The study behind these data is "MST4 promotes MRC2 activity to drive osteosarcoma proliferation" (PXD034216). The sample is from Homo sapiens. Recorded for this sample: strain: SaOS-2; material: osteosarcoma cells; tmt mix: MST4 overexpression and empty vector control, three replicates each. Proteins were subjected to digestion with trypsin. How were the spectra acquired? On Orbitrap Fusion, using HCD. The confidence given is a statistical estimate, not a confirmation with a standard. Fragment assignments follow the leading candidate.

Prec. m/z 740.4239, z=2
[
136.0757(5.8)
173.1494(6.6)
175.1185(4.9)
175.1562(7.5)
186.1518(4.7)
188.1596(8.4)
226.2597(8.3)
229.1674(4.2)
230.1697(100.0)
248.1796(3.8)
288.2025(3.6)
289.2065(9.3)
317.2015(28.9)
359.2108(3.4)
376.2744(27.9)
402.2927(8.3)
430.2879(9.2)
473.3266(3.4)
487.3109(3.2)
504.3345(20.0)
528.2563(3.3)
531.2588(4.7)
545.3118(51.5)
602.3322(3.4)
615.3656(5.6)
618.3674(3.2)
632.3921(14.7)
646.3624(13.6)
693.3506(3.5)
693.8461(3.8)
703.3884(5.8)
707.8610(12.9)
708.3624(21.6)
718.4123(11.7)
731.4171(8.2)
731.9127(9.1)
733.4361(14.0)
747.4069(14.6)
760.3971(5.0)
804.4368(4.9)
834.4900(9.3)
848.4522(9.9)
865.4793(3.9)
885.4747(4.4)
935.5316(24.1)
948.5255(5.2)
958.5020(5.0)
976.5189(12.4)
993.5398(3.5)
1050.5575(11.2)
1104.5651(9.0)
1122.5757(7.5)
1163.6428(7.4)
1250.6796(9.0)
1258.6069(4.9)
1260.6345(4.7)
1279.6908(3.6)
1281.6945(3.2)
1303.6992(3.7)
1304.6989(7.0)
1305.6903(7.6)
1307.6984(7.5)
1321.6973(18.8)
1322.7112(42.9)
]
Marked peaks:
- 230.1697: intact tag
- 289.2065: a1+
- 317.2015: b1+
- 376.2744: y1+
- 402.2927: a2+
- 430.2879: b2+
- 487.3109: y2-NH3+
- 504.3345: y2+
- 545.3118: b3+
- 615.3656: y3-NH3+
- 618.3674: a4+
- 632.3921: y3+
- 646.3624: b4+
- 731.4171: p-H2O++
- 731.9127: p-NH3++
- 733.4361: y4+
- 747.4069: b5+
- 834.4900: y5+
- 848.4522: b6+
- 935.5316: y6+
- 958.5020: b7-H2O+
- 976.5189: b7+
- 1050.5575: y7+
- 1104.5651: b8+
- 1163.6428: y8+
Peptide call: (tmt)-SLDTTTQQK(tmt)
Conf.: 0.99
Mods: a TMT 6/10/11-plex tag on the N-terminus and a TMT 6/10/11-plex tag on K9
Formula: C57[13C]8H112N14[15N]2O22
Calculated monoisotopic mass: 1478.8346 Da
Error: -0.9 ppm
Backbone bonds with an ion: 8 of 8
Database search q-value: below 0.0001
Protein match: Little elongation complex subunit 2 (ICE2, Q659A1)
Residues: 932-940
Order not fixed by the main ion series: none